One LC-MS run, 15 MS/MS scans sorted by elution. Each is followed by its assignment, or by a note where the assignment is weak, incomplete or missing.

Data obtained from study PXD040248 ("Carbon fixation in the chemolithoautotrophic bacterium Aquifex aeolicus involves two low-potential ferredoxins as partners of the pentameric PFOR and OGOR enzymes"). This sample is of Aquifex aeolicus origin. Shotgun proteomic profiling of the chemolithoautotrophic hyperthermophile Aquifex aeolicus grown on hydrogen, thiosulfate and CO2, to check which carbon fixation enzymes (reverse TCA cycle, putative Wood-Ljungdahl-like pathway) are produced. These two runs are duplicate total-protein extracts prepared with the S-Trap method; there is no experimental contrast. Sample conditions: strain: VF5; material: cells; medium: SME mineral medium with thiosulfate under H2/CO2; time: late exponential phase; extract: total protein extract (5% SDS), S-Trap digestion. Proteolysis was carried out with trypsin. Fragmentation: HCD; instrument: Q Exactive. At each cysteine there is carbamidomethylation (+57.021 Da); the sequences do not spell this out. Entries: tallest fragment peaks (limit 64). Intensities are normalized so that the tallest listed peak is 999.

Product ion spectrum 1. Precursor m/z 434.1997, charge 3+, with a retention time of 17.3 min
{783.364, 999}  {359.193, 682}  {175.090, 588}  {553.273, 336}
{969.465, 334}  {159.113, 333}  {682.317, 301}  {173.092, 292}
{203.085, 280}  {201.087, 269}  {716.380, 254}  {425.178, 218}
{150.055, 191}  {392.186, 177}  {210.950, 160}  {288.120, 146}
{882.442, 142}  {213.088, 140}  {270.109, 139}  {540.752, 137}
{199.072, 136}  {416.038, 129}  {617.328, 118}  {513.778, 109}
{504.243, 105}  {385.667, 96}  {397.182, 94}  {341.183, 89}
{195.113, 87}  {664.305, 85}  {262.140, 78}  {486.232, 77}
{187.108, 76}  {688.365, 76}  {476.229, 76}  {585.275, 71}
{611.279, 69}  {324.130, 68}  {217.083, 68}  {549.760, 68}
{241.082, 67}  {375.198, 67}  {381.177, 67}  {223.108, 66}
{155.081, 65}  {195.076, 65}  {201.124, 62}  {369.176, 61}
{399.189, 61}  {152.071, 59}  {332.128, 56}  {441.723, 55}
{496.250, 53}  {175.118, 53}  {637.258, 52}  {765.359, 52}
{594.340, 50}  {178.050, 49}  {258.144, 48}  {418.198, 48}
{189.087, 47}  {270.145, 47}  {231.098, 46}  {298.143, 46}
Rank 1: MAESVTEGHPDK, probability 0.99
PTMs: none; Error: +0.6 ppm; Taxon: Aquifex aeolicus; Precursor neutral mass: 1299.577 Da
Labelled peaks: y7 = 783.364, y3 = 359.193, a2 = 175.090, y5 = 553.273, y9 = 969.465, internal SV-CO = 159.113, y6 = 682.317, internal AE-CO = 173.092, b2 = 203.085, internal AE = 201.087, internal TEGH = 425.178, y7(2+) = 392.186, internal AES = 288.120, internal PD = 213.088, internal AES-H2O = 270.109, y10-H2O(2+) = 540.752, internal ES-H2O = 199.072, y3-H2O = 341.183, y6-H2O = 664.305, y2 = 262.140, internal SV = 187.108, y9-H2O(2+) = 476.229, y11(2+) = 585.275, internal EGH = 324.130, internal ES = 217.083, y10(2+) = 549.760, internal VT = 201.124, b3 = 332.128, y8(2+) = 441.723, y4 = 496.250, y7-H2O = 765.359, internal ES-CO = 189.087, internal TE = 231.098

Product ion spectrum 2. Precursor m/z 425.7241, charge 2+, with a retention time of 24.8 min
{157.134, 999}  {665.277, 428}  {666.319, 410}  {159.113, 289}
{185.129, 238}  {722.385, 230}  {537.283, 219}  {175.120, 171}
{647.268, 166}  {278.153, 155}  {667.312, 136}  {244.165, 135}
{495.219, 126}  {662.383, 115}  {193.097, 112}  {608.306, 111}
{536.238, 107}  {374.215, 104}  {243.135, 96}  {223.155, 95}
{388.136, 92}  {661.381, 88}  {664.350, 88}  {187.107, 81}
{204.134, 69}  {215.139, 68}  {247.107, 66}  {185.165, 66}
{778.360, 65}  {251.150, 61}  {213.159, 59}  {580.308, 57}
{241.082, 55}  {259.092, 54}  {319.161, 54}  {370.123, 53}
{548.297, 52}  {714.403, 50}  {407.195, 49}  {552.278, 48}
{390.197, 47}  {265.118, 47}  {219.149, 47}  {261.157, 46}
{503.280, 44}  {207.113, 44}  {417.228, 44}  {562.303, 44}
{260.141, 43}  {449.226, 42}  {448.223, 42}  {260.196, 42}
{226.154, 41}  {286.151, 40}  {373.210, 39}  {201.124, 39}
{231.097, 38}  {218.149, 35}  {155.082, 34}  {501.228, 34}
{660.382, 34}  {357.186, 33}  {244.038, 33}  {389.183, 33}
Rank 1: ALEYAQR, probability 0.95
PTMs: none; Error: -1.0 ppm; Taxon: Aquifex aeolicus; Precursor neutral mass: 849.434 Da
Labelled peaks: a2 = 157.134, y5 = 666.319, b2 = 185.129, y4 = 537.283, y1 = 175.120, y3 = 374.215, y2-NH3 = 286.151, y3-NH3 = 357.186

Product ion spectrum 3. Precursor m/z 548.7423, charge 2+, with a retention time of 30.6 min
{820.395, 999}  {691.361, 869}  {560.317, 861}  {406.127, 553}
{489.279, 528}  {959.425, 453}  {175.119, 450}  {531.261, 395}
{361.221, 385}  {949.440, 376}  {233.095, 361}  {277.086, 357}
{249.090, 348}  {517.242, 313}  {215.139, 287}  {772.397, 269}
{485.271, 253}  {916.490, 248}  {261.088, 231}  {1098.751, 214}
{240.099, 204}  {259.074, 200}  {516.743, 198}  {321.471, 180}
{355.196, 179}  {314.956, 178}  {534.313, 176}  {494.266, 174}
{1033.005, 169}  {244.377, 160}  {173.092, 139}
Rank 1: M(+15.99)EEMAQSVR, probability 0.99
PTMs: oxidation on M1; Error: +1.1 ppm; Taxon: Aquifex aeolicus; Precursor neutral mass: 1095.470 Da
Labelled peaks: y7 = 820.395, y6 = 691.361, y5 = 560.317, b3 = 406.127, y4 = 489.279, y1 = 175.119, y3 = 361.221, y8 = 949.440, b2 = 277.086, a2 = 249.090, b2-H2O = 259.074, p-CH4SO(2+) = 516.743

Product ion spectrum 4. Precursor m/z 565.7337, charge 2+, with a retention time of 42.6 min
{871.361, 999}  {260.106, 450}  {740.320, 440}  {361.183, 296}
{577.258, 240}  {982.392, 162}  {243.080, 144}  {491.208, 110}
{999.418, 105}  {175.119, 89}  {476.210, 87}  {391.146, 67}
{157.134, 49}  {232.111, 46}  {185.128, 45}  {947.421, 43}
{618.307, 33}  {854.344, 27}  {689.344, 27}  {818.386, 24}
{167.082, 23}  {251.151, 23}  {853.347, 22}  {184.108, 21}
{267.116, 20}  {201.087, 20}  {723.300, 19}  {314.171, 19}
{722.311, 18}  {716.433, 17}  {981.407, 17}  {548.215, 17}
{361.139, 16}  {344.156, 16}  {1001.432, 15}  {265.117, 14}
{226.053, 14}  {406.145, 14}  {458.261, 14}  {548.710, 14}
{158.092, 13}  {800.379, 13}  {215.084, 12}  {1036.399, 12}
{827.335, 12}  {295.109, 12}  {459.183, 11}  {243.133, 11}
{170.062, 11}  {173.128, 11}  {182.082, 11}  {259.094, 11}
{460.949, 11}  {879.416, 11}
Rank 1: MQMYTDGER, probability 0.99
PTMs: none; Error: -0.3 ppm; Taxon: Aquifex aeolicus; Precursor neutral mass: 1129.453 Da
Labelled peaks: y7 = 871.361, b2 = 260.106, y6 = 740.320, y3 = 361.183, y5 = 577.258, y8-NH3 = 982.392, b2-NH3 = 243.080, y8-H2O(2+) = 491.208, y8 = 999.418, y1 = 175.119, y4 = 476.210, b3 = 391.146, a2 = 232.111, y7-H2O = 853.347, internal MY-CO = 267.116, y6-NH3 = 723.300, y6-H2O = 722.311, y8-H2O = 981.407, y3-NH3 = 344.156, internal YT = 265.117, y1-NH3 = 158.092, internal MY = 295.109, y4-NH3 = 459.183

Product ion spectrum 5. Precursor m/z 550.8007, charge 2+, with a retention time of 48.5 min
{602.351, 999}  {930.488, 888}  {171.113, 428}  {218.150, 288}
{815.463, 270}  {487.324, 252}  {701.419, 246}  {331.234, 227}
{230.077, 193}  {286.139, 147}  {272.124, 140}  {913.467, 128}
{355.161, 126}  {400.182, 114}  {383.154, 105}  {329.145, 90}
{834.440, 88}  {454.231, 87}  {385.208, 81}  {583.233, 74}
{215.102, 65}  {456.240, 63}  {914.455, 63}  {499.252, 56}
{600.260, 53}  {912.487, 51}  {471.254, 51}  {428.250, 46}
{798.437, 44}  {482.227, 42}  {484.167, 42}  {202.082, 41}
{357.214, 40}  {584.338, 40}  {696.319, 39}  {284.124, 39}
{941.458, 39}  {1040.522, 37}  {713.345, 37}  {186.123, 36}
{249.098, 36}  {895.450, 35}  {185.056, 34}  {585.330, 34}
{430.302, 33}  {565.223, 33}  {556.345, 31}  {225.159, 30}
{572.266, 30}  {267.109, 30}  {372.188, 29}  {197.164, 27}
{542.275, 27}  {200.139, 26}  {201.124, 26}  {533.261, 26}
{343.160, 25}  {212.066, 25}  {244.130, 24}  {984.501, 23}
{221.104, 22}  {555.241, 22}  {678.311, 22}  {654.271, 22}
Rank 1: AVIAGFGYFR, probability 0.45
Precursor neutral mass: 1099.587 Da
Labelled peaks: y8 = 930.488, b2 = 171.113, y8-NH3 = 913.467, y4 = 542.275
Another precursor seems to contribute: AVDNVNGVIAK, charge 2, m/z 550.31; its peaks: y2 = 218.150, b3 = 286.139, y3 = 331.234, b4 = 400.182, y4 = 430.302, y5 = 487.324, b5 = 499.252

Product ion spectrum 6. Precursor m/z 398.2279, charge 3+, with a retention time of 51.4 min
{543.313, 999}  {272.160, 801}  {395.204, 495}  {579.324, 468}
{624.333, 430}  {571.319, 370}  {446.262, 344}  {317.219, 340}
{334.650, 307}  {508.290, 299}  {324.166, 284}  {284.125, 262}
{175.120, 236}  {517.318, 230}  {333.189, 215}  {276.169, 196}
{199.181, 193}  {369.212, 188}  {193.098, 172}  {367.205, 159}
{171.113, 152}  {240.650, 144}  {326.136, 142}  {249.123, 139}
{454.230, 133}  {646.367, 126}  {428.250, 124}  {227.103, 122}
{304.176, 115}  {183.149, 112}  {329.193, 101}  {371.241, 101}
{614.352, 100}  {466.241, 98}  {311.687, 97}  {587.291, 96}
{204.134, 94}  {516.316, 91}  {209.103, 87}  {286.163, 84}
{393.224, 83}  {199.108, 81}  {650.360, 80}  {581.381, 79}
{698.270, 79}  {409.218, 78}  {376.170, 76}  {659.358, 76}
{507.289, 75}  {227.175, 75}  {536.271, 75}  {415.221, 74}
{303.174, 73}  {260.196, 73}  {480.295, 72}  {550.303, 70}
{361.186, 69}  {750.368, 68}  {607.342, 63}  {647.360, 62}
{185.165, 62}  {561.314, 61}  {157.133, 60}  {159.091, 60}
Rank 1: SVHAIAAPEGLK, probability 0.99
PTMs: none; Error: +0.6 ppm; Taxon: Aquifex aeolicus; Precursor neutral mass: 1191.662 Da
Labelled peaks: y5 = 543.313, y5(2+) = 272.160, b4 = 395.204, b6 = 579.324, y4 = 446.262, y3 = 317.219, b5 = 508.290, b3 = 324.166, internal PEG = 284.125, internal GL = 171.113, y4-H2O = 428.250, internal PE = 227.103, y6 = 614.352, internal HA = 209.103, internal HAIA = 393.224, internal PE-CO = 199.108, b7 = 650.360, y2 = 260.196, a5 = 480.295, b6-H2O = 561.314

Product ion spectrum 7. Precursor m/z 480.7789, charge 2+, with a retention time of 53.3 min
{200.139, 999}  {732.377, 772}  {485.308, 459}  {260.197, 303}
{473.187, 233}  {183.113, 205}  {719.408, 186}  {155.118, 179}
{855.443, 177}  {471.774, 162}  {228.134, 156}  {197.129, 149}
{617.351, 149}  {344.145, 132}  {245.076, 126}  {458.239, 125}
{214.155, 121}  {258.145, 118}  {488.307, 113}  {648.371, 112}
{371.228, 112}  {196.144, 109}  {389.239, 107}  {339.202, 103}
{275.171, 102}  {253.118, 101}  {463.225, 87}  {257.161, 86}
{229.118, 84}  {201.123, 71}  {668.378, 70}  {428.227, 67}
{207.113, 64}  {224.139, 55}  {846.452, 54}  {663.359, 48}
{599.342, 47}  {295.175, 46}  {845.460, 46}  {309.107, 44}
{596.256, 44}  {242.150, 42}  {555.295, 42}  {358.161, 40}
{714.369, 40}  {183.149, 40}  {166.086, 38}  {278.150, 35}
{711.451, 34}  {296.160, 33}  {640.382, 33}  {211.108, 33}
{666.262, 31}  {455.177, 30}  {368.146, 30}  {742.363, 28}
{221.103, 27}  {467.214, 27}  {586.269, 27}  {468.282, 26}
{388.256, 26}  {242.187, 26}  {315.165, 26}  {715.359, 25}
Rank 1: QLAYPIQK, probability 0.99
PTMs: none; Error: -0.8 ppm; Taxon: Aquifex aeolicus; Precursor neutral mass: 959.543 Da
Labelled peaks: y4 = 485.308, y6 = 719.408, p-H2O(2+) = 471.774, b4-H2O = 458.239, a2 = 214.155, y2-NH3 = 258.145, y5 = 648.371, y3-NH3 = 371.228, internal PIQ = 339.202, y2 = 275.171, y2-H2O = 257.161, b6-H2O = 668.378, b2-H2O = 224.139, b3-H2O = 295.175, b2 = 242.150, b5-H2O = 555.295, b3-NH3 = 296.160, y4-NH3 = 468.282, y3 = 388.256
Another precursor seems to contribute: NIDEVEIK, charge 2, m/z 480.26; its peaks: b2 = 228.134, y2 = 260.197, y3 = 389.239, y4 = 488.307, y5 = 617.351, y6 = 732.377, y7 = 845.460

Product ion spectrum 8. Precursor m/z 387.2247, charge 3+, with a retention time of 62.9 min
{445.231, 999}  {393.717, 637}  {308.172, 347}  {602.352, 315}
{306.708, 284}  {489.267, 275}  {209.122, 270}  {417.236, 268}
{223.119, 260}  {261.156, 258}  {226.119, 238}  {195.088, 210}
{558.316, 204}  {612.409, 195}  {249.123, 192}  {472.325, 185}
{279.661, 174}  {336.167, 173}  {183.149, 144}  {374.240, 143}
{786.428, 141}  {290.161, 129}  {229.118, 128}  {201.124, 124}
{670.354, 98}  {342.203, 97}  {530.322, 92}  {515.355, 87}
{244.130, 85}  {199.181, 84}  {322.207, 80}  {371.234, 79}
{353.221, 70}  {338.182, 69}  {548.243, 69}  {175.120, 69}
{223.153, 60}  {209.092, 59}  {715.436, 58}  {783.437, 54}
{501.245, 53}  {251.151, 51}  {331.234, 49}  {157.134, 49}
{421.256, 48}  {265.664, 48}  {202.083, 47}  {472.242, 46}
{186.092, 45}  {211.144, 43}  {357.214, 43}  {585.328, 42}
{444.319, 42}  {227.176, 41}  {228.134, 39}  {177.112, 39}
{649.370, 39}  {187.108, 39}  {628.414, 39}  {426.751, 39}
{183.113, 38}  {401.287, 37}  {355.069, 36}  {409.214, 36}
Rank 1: HGIHIIDLNK, probability 0.99
PTMs: none; Error: +1.1 ppm; Taxon: Aquifex aeolicus; Precursor neutral mass: 1158.652 Da
Labelled peaks: b4 = 445.231, b7(2+) = 393.717, b3 = 308.172, y5 = 602.352, y4 = 489.267, a4 = 417.236, b4(2+) = 223.119, y2 = 261.156, b2 = 195.088, b5 = 558.316, b5(2+) = 279.661, y3 = 374.240, b7 = 786.428, b3-H2O = 290.161, internal ID = 229.118, internal ID-CO = 201.124, internal IID = 342.203, a5 = 530.322, y2-NH3 = 244.130, internal II-CO = 199.181, internal IH-CO = 223.153, y6 = 715.436, internal IH = 251.151, internal GIHI = 421.256, y4-NH3 = 472.242, y3-NH3 = 357.214, y5-NH3 = 585.328, internal II = 227.176, internal LN = 228.134, y7(2+) = 426.751

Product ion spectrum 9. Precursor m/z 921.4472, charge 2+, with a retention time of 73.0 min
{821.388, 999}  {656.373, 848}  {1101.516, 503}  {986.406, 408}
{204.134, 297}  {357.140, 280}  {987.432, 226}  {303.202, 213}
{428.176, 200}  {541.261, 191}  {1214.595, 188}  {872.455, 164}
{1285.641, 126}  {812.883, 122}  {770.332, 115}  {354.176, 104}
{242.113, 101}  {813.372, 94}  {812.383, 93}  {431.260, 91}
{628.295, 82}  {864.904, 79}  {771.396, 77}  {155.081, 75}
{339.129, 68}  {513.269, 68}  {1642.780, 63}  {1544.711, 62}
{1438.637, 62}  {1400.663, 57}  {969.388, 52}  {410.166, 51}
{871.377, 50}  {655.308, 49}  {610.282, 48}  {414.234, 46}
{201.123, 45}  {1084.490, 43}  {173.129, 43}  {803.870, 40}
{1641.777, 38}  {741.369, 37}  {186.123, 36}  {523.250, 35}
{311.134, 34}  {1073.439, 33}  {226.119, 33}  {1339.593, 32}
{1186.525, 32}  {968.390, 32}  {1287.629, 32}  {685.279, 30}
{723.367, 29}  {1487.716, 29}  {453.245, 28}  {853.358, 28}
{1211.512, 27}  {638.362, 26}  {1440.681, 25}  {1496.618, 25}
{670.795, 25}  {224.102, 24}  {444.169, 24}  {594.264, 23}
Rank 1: LSPGSDAINDTDPQQVGK, probability 0.99
PTMs: none; Error: -0.2 ppm; Taxon: Aquifex aeolicus; Precursor neutral mass: 1840.880 Da
Labelled peaks: y16(2+) = 821.388, y6 = 656.373, y10 = 1101.516, y2 = 204.134, internal PGSD = 357.140, y3 = 303.202, internal PGSDA = 428.176, internal PGSDAI = 541.261, y11 = 1214.595, y8 = 872.455, y12 = 1285.641, y16-NH3(2+) = 812.883, internal PQQ = 354.176, internal SPG = 242.113, y16-H2O(2+) = 812.383, y4 = 431.260, b7 = 628.295, y17(2+) = 864.904, y7 = 771.396, internal PG = 155.081, y16 M+1 = 1642.780, y15 = 1544.711, y13 = 1400.663, b7-H2O = 610.282, y4-NH3 = 414.234, b2 = 201.123, y10-NH3 = 1084.490, a2 = 173.129, y16 = 1641.777, b8 = 741.369, y2-H2O = 186.123, internal PQ = 226.119, b12 = 1186.525, b8-H2O = 723.367, y14 = 1487.716, internal PQQV = 453.245, internal SPG-H2O = 224.102

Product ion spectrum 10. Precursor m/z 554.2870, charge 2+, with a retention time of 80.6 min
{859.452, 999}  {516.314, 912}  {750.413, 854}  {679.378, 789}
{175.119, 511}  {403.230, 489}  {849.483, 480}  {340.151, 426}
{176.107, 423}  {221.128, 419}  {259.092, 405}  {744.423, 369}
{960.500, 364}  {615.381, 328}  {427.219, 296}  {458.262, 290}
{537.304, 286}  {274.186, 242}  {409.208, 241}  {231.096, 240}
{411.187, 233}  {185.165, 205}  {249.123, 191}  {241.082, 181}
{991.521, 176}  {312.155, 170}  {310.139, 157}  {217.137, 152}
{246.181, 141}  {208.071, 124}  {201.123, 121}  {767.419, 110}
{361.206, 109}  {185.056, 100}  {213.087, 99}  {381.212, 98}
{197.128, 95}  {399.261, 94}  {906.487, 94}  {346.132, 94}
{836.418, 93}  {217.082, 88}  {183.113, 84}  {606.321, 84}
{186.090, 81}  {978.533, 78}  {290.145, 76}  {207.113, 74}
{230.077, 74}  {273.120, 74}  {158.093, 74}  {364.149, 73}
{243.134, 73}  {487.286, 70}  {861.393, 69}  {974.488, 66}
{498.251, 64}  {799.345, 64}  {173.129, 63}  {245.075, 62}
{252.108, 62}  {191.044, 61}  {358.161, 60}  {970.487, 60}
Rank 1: EEVAYIIDR, probability 0.99
PTMs: none; Error: -1.2 ppm; Taxon: Aquifex aeolicus; Precursor neutral mass: 1106.559 Da
Labelled peaks: y4 = 516.314, y6 = 750.413, y5 = 679.378, y1 = 175.119, y3 = 403.230, y7 = 849.483, b3-H2O = 340.151, b2 = 259.092, a2 = 231.096, b4-H2O = 411.187, b2-H2O = 241.082, y8 = 978.533, y2 = 290.145, y2-NH3 = 273.120, y1-NH3 = 158.093, b3 = 358.161
Another precursor seems to contribute: FTDEVIEVR, charge 2, m/z 554.29; its peaks: b2 = 249.123, y2 = 274.186, b3 = 364.149, y5 = 615.381, y6 = 744.423, y7 = 859.452, y8 = 960.500

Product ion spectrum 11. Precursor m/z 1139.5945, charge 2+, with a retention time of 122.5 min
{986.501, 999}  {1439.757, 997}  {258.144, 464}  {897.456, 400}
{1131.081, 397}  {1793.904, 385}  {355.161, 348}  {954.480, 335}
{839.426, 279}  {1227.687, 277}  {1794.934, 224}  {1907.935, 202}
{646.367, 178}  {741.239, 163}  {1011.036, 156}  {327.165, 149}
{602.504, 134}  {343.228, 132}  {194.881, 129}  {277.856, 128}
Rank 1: SAVINPEQPDLKPQDFINPR, probability 0.90
PTMs: none; Error: -0.4 ppm; Taxon: Aquifex aeolicus; Precursor neutral mass: 2277.174 Da
Labelled peaks: y8 = 986.501, y12 = 1439.757, b3 = 258.144, y15(2+) = 897.456, p-NH3(2+) = 1131.081, y15 = 1793.904, internal PEQ = 355.161, y16(2+) = 954.480, b8 = 839.426, y10 = 1227.687, y16 = 1907.935, y5 = 646.367, y17(2+) = 1011.036

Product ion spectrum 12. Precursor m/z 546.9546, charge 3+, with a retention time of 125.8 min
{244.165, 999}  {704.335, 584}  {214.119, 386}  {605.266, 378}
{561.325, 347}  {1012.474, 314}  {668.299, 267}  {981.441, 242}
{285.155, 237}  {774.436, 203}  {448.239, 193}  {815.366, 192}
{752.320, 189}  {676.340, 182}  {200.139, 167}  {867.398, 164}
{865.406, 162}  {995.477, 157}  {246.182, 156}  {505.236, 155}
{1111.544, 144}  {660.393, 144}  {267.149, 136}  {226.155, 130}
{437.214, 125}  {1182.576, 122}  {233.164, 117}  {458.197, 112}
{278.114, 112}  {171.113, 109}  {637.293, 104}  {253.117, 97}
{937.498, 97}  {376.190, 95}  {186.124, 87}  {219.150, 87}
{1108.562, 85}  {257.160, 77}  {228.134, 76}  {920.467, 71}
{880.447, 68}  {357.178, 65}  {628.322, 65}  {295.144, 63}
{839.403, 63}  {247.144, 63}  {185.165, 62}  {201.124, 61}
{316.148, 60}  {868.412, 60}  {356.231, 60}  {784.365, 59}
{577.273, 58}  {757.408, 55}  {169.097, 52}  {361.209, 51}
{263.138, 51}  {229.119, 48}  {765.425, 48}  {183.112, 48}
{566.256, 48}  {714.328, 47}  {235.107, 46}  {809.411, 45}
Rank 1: GGVAVFIDAEHALDPK, probability 0.99
PTMs: none; Error: +0.4 ppm; Taxon: Aquifex aeolicus; Precursor neutral mass: 1637.842 Da
Labelled peaks: y2 = 244.165, b3 = 214.119, b4 = 285.155, y9 = 995.477, y2-H2O = 226.155, internal HALD = 437.214, a3 = 186.124, y10 = 1108.562, a4 = 257.160, internal GVA = 228.134, y8 = 880.447, y11(2+) = 628.322, y7 = 809.411
Another precursor seems to contribute: DRGEFVYNVLSDVK, charge 3, m/z 547.61; its peaks: y2 = 246.182, y3 = 361.209, y4 = 448.239, b4 = 458.197, y5 = 561.325, b5 = 605.266, y6 = 660.393, b6 = 704.335, y7 = 774.436, b7 = 867.398, y8 = 937.498, b8 = 981.441

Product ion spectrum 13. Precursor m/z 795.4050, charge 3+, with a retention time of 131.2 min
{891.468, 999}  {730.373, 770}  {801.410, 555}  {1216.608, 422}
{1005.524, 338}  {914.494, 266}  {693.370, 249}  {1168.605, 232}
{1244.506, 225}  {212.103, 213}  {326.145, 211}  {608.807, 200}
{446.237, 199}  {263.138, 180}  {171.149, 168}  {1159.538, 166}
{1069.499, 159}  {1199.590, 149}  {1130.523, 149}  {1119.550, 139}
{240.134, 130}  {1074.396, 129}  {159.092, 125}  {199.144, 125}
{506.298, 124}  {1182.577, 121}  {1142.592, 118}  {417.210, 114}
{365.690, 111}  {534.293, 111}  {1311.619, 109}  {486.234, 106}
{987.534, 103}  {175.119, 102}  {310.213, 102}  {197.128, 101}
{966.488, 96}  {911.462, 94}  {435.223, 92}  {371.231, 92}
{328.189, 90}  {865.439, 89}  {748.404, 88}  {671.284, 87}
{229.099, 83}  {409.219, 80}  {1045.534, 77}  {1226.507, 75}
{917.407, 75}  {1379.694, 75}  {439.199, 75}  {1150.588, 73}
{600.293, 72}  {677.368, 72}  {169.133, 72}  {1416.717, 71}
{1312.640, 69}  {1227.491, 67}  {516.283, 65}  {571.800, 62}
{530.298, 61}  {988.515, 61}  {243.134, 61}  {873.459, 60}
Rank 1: EKPVLGYFAYPNNPTGNLFSR, probability 0.90
PTMs: none; Error: -1.2 ppm; Taxon: Aquifex aeolicus; Precursor neutral mass: 2383.193 Da
Labelled peaks: y8 = 891.468, y11 = 1216.608, y6 = 693.370, b10 = 1168.605, internal PNN = 326.145, y11(2+) = 608.807, y8(2+) = 446.237, y11-NH3 = 1199.590, y10 = 1119.550, b2-H2O = 240.134, b9-H2O = 987.534, y1 = 175.119, internal PVL = 310.213, y3 = 409.219, b12 = 1379.694, internal GYFA = 439.199, b10-H2O = 1150.588, y11-NH3(2+) = 600.293, internal PVLGYF = 677.368, internal PVLGY = 530.298, y8-H2O = 873.459
Another precursor seems to contribute: VGDPMNEDTDLGPMIAPSELER, charge 3, m/z 796.03; its peaks: y6 = 730.373, y7 = 801.410, y8 = 914.494, y9 = 1045.534, b10 = 1074.396, y10 = 1142.592, b12 = 1244.506

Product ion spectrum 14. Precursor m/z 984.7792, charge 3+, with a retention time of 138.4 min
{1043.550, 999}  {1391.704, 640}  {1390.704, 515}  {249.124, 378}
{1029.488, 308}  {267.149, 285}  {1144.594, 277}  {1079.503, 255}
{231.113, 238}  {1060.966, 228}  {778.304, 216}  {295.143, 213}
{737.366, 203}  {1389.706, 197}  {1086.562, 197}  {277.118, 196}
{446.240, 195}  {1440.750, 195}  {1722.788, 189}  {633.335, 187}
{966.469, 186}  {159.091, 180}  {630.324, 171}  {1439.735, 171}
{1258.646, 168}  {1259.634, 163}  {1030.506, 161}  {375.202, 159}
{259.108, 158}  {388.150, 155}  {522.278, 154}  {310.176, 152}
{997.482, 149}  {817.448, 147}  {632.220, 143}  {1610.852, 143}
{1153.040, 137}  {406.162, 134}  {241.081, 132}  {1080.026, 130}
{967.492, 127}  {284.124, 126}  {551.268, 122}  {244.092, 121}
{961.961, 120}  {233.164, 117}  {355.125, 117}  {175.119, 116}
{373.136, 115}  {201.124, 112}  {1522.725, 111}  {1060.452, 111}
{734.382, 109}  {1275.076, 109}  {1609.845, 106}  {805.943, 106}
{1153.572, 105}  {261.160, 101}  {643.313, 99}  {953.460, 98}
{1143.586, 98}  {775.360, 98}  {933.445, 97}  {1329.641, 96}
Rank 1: EFEENFYASLSDDFNTPEALSHVYK, probability 0.90
PTMs: none; Error: +0.7 ppm; Taxon: Aquifex aeolicus; Precursor neutral mass: 2951.316 Da
Labelled peaks: y9 = 1043.550, a2 = 249.124, y10 = 1144.594, b6-H2O = 778.304, b2 = 277.118, y15 = 1722.788, y5 = 633.335, y11 = 1258.646, b2-H2O = 259.108, b3-H2O = 388.150, y9(2+) = 522.278, y2 = 310.176, y18(2+) = 997.482, y7 = 817.448, b5-NH3 = 632.220, b3 = 406.162, y17(2+) = 961.961, internal EEN-H2O = 355.125, internal EEN = 373.136, y17-NH3(2+) = 953.460

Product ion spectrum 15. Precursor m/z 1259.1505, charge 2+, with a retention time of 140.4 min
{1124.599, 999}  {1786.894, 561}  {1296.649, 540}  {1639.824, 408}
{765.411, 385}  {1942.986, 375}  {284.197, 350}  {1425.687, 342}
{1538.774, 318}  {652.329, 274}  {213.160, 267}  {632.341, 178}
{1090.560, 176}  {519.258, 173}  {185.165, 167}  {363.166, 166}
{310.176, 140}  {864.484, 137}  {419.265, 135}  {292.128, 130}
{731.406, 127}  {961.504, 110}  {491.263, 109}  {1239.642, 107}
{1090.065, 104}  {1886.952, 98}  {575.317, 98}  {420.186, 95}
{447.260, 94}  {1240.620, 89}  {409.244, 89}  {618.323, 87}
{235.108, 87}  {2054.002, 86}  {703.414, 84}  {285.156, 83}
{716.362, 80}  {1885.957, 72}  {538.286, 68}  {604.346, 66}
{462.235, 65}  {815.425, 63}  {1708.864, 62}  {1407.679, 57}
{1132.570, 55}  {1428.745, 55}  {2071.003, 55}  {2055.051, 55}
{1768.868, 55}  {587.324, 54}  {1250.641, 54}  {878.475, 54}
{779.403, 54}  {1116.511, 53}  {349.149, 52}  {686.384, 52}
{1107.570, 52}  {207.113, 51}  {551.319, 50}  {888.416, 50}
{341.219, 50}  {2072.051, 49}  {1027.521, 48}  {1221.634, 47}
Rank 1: IVAYQGVFTLEGDPYVLNEVYK, probability 0.99
PTMs: none; Error: +1.0 ppm; Taxon: Aquifex aeolicus; Precursor neutral mass: 2516.286 Da
Labelled peaks: y9 = 1124.599, y15 = 1786.894, y11 = 1296.649, y14 = 1639.824, y6 = 765.411, y17 = 1942.986, b3 = 284.197, y12 = 1425.687, y13 = 1538.774, y5 = 652.329, b2 = 213.160, b6 = 632.341, a2 = 185.165, internal AYQ = 363.166, y2 = 310.176, y7 = 864.484, a4 = 419.265, internal YQ = 292.128, b7 = 731.406, b9-H2O = 961.504, y16 M+1 = 1886.952, b5 = 575.317, internal AYQG = 420.186, b4 = 447.260, y3 = 409.244, internal AY = 235.108, y18-NH3 = 2054.002, a7 = 703.414, internal QGV = 285.156, internal PYVLNE = 716.362, y16 = 1885.957, y4 = 538.286, a6 = 604.346, internal VAYQ = 462.235, y12-H2O = 1407.679, y15-H2O = 1768.868, p-NH3(2+) = 1250.641, b8 = 878.475, internal YQG = 349.149, y9-NH3 = 1107.570, internal AY-CO = 207.113